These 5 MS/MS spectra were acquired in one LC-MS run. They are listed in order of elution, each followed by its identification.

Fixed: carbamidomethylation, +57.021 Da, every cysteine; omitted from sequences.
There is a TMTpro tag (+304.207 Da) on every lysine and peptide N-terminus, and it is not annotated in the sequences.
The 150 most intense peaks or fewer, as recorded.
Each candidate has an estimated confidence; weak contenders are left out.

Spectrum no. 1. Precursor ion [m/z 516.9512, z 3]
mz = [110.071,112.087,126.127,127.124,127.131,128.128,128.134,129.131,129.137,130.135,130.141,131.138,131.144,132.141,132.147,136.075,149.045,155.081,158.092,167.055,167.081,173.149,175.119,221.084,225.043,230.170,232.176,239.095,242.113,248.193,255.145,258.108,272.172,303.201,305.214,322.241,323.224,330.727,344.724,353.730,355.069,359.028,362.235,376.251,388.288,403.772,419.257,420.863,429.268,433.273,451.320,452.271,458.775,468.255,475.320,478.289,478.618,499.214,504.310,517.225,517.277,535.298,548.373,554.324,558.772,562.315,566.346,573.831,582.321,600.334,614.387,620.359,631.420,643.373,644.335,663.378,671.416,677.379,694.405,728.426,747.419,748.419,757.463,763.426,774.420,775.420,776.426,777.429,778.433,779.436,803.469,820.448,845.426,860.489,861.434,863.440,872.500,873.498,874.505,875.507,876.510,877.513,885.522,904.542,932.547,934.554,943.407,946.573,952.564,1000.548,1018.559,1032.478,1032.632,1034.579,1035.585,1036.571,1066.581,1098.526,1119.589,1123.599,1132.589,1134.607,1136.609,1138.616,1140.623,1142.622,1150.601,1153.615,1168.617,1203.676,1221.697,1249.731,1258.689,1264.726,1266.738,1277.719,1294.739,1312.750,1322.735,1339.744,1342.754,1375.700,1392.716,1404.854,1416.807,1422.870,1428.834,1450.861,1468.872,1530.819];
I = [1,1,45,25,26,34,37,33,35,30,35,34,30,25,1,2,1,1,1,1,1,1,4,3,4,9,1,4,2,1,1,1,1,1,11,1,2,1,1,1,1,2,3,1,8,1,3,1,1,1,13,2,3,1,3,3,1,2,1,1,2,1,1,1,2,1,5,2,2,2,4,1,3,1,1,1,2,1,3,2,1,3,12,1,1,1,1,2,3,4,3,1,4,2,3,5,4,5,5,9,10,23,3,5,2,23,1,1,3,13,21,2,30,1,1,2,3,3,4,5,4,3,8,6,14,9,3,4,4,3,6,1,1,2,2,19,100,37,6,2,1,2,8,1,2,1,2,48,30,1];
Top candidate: GLRGS[+79.9663]QDK, very likely, 90%
PTMs: phosphorylation on S5
Bonds covered: 7 of 7
Precursor neutral mass: 1547.832 Da
Fragment ions: y1 +K = 451.320, y2 +D = 566.346, y3 +Q = 694.405, b1 +G = 362.235, b2 +L = 475.320, b3 +R = 631.420, b4(2+) +G = 344.724, b7 +S[+79.9663]QD = 1098.526, y3-NH3 = 677.379, y4-H3PO4 = 763.426, y5-H3PO4 = 820.448, b4-NH3 = 671.416, b5-H3PO4 = 757.463, b6-H3PO4 = 885.522, b7-H3PO4 = 1000.548, Imm-R-NH3 = 112.087, whole tag = 305.214, reporter ion = 126.127, reporter ion = 127.124, reporter ion = 127.131, reporter ion = 128.128, reporter ion = 128.134, reporter ion = 129.131, reporter ion = 129.137, reporter ion = 130.135, reporter ion = 130.141, reporter ion = 131.138, reporter ion = 131.144, reporter ion = 132.141, reporter ion = 132.147

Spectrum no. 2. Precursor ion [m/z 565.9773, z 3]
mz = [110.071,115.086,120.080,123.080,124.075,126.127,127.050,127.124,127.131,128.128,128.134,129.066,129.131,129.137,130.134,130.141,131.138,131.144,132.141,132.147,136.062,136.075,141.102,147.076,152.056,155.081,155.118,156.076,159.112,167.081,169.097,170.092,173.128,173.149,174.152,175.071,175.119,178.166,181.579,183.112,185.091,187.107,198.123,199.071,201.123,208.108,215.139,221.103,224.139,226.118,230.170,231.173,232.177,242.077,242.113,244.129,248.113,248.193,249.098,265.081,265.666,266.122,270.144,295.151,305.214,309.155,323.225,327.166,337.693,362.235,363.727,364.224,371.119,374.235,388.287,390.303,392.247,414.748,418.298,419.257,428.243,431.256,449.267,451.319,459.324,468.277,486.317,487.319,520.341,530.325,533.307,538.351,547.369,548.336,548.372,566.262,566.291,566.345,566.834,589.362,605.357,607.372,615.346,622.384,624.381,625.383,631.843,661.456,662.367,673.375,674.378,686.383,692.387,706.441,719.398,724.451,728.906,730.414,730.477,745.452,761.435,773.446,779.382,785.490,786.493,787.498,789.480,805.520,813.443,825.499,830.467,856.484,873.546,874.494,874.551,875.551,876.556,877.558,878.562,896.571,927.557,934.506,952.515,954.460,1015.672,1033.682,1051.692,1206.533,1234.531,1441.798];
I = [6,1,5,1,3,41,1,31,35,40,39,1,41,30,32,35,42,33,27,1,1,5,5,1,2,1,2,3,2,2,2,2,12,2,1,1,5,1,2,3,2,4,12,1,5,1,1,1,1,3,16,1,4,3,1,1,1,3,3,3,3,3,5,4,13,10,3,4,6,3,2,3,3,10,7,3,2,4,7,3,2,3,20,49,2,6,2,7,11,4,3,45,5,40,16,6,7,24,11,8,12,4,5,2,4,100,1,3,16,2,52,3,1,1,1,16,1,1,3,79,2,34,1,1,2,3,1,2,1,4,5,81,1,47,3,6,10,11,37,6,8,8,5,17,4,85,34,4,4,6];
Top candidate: GSVGS[+79.9663]VTVSSK, near certain, 99%
PTMs: phosphorylation on S5
Bonds covered: 9 of 10
Precursor neutral mass: 1694.910 Da
Fragment ions: y1 +K = 451.319, y2 +S = 538.351, y3 +S = 625.383, y4 +V = 724.451, y5 +T = 825.499, b1 +G = 362.235, b2 +S = 449.267, b3 +V = 548.336, b4 +G = 605.357, y3-H2O = 607.372, y4-H2O = 706.441, b2-H2O = 431.256, b3-H2O = 530.325, b5-H3PO4 = 674.378, b6-H3PO4 = 773.446, b7-H3PO4 = 874.494, b7-H2O = 954.460, a3 = 520.341, int SVG-H2O = 226.118, int SVG = 244.129, whole tag = 305.214, reporter ion = 126.127, reporter ion = 127.124, reporter ion = 127.131, reporter ion = 128.128, reporter ion = 128.134, reporter ion = 129.131, reporter ion = 129.137, reporter ion = 130.134, reporter ion = 130.141, reporter ion = 131.138, reporter ion = 131.144, reporter ion = 132.141, reporter ion = 132.147

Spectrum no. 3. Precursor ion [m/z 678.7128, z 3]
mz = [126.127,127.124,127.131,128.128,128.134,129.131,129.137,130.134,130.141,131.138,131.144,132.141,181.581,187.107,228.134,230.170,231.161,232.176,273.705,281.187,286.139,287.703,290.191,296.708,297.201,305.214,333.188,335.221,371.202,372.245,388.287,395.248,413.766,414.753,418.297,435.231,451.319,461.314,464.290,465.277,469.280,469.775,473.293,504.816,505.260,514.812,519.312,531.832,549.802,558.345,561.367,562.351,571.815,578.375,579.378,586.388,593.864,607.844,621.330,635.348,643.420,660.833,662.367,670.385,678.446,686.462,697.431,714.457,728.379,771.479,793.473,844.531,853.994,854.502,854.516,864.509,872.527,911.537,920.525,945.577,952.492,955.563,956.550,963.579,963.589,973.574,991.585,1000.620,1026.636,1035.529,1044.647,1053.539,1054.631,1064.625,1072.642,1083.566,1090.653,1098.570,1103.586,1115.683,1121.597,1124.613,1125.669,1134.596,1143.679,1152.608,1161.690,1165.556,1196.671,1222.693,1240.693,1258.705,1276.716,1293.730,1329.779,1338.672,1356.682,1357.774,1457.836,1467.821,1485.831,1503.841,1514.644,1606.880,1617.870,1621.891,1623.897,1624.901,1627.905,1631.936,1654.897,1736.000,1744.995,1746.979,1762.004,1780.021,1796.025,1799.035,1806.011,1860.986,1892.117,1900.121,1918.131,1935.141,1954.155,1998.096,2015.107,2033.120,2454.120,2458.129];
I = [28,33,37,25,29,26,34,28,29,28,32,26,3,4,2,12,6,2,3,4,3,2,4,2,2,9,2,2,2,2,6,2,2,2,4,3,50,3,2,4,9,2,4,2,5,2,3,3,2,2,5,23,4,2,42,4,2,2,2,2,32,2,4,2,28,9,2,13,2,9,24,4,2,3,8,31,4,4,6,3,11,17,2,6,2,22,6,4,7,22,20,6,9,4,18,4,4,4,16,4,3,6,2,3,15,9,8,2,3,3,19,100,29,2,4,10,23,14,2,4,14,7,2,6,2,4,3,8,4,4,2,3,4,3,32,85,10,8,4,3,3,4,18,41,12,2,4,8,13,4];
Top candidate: RLS[+79.9663]AGTTVADVQK, near certain, 99%
PTMs: phosphorylation on S3
Bonds covered: 12 of 12
Precursor neutral mass: 2033.117 Da
Fragment ions: y1 +K = 451.319, y2 +Q = 579.378, y2(2+) = 290.191, y4 +DV = 793.473, y5 +A = 864.509, y6 +V = 963.579, y7 +T = 1064.625, y9 +GT = 1222.693, y10 +A = 1293.730, b1 +R = 461.314, b1(2+) = 231.161, b2(2+) +L = 287.703, b3(2+) +S[+79.9663] = 371.202, b5(2+) +AG = 435.231, b9(2+) = 621.330, b10 +D = 1356.682, b11(2+) +V = 728.379, y2-H2O = 561.367, y2-NH3 = 562.351, y10-NH3 = 1276.716, b3-H3PO4 = 643.420, b4-H3PO4 = 714.457, b5-H3PO4 = 771.479, b6-H3PO4 = 872.527, b6-H2O = 952.492, b7-H3PO4 = 973.574, b7-H2O = 1053.539, b8-H3PO4 = 1072.642, b8-H2O = 1152.608, b9-H3PO4 = 1143.679, b10-H3PO4 = 1258.705, b10-H2O = 1338.672, b11-H3PO4 = 1357.774, b12-H3PO4 = 1485.831, int VQ = 228.134, int VAD = 286.139, whole tag = 305.214, reporter ion = 126.127, reporter ion = 127.124, reporter ion = 127.131, reporter ion = 128.128, reporter ion = 128.134, reporter ion = 129.131, reporter ion = 129.137, reporter ion = 130.134, reporter ion = 130.141, reporter ion = 131.138, reporter ion = 131.144, reporter ion = 132.141

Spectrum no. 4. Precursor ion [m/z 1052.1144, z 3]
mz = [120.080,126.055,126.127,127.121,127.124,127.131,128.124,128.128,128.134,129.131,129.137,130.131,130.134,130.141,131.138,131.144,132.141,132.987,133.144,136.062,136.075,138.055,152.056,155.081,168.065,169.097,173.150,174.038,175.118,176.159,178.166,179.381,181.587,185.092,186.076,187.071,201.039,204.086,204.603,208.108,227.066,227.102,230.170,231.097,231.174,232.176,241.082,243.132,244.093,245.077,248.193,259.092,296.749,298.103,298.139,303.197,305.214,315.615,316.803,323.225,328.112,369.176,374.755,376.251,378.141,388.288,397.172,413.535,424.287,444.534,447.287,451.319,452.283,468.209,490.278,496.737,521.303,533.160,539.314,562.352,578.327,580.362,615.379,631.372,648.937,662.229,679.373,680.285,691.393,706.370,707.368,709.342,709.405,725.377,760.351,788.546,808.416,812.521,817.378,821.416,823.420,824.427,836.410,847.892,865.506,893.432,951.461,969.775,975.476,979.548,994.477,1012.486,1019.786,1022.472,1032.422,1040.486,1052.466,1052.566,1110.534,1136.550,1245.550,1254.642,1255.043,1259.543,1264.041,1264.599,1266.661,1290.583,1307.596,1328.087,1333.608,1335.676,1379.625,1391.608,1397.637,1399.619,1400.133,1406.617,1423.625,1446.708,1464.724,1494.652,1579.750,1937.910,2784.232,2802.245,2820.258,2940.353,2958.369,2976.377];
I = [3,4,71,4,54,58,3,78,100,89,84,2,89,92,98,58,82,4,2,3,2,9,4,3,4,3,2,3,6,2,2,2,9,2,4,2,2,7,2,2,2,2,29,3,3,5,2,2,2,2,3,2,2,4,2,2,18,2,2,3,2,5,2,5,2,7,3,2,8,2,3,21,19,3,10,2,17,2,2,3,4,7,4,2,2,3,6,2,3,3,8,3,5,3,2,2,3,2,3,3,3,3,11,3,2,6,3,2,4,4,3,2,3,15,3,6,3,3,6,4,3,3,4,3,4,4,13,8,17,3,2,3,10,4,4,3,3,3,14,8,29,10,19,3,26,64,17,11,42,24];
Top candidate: FS[+79.9663]GEEGEIEDDES[+79.9663]GTENREEK, near certain, 98%
PTMs: phosphorylation on S2 and phosphorylation on S13
Bonds covered: 7 of 20
Precursor neutral mass: 3153.321 Da
Fragment ions: y1 +K = 451.319, y2 +E = 580.362, y3 +E = 709.405, y4 +R = 865.506, y5 +N = 979.548, y5(2+) = 490.278, y8 +GTE = 1266.661, b1 +F = 452.283, y2-H2O = 562.352, y3-H2O = 691.393, y9-H3PO4 = 1335.676, y10-H3PO4 = 1464.724, y11-H3PO4 = 1579.750, y12-H3PO4(2+) = 847.892, b2-H3PO4 = 521.303, b3-H3PO4 = 578.327, b4-H3PO4 = 707.368, b5-H3PO4 = 836.410, b6-H3PO4 = 893.432, b7-H3PO4 = 1022.472, b9-H3PO4 = 1264.599, b10-H3PO4 = 1379.625, b11-H3PO4 = 1494.652, a1 = 424.287, Imm-F = 120.080, whole tag = 305.214, reporter ion = 126.127, reporter ion = 127.121, reporter ion = 127.124, reporter ion = 127.131, reporter ion = 128.124, reporter ion = 128.128, reporter ion = 128.134, reporter ion = 129.131, reporter ion = 129.137, reporter ion = 130.131, reporter ion = 130.134, reporter ion = 130.141, reporter ion = 131.138, reporter ion = 131.144, reporter ion = 132.141, reporter ion = 133.144

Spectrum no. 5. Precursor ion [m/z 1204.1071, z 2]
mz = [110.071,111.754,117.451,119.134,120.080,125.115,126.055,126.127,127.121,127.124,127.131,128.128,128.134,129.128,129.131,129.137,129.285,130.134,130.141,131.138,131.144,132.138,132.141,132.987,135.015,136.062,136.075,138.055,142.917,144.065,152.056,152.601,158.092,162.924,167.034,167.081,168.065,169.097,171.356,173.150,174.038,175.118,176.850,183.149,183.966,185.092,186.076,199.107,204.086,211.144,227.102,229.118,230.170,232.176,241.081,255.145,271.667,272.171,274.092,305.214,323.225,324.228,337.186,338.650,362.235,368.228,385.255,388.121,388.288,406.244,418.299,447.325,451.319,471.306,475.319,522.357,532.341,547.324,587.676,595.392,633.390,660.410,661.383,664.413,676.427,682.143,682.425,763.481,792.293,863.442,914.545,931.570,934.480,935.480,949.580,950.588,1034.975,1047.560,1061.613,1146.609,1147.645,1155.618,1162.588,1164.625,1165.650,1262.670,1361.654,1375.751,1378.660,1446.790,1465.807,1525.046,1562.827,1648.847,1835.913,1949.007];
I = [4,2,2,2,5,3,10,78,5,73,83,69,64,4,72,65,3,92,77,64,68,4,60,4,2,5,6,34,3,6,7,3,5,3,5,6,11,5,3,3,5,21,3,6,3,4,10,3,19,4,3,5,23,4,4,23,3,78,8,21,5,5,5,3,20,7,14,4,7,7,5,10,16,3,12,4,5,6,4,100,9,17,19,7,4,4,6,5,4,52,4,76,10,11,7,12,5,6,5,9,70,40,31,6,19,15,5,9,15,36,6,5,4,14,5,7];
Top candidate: GLGESDALDSEPAVS[+79.9663]PLLPR, near certain, 99%
PTMs: phosphorylation on S15
Bonds covered: 13 of 19
Precursor neutral mass: 2406.200 Da
Fragment ions: y1 +R = 175.118, y2 +P = 272.171, y3 +L = 385.255, y5 +PL = 595.392, b1 +G = 362.235, b2 +L = 475.319, b3 +G = 532.341, b4 +E = 661.383, b6 +SD = 863.442, b7 +A = 934.480, b8 +L = 1047.560, b9 +D = 1162.588, b11 +SE = 1378.660, y1-NH3 = 158.092, y2-NH3 = 255.145, y3-NH3 = 368.228, y6-H3PO4 = 664.413, y7-H3PO4 = 763.481, y9-H3PO4 = 931.570, y11-H3PO4 = 1147.645, y12-H3PO4 = 1262.670, y13-H3PO4 = 1375.751, y14-H3PO4 = 1446.790, y16-H3PO4 = 1648.847, a2 = 447.325, a4 = 633.390, int PA = 169.097, int PL-CO = 183.149, int EP-CO = 199.107, int PL = 211.144, int EP = 227.102, int LD = 229.118, int PLL = 324.228, whole tag = 305.214, reporter ion = 126.127, reporter ion = 127.121, reporter ion = 127.124, reporter ion = 127.131, reporter ion = 128.128, reporter ion = 128.134, reporter ion = 129.128, reporter ion = 129.131, reporter ion = 129.137, reporter ion = 130.134, reporter ion = 130.141, reporter ion = 131.138, reporter ion = 131.144, reporter ion = 132.138, reporter ion = 132.141, b7+i = 935.480

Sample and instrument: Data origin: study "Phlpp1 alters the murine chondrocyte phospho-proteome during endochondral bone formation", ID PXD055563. The sample under study is from Mus musculus. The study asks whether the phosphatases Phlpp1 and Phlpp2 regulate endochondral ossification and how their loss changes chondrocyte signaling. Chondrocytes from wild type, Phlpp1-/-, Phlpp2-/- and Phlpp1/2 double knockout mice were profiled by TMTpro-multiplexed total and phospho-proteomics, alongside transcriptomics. Experimental condition: material: chondrocytes; extract: phosphopeptide enriched (Fe-NTA); fraction: 12. The proteins underwent trypsin digestion. Instrument = Orbitrap Fusion Lumos.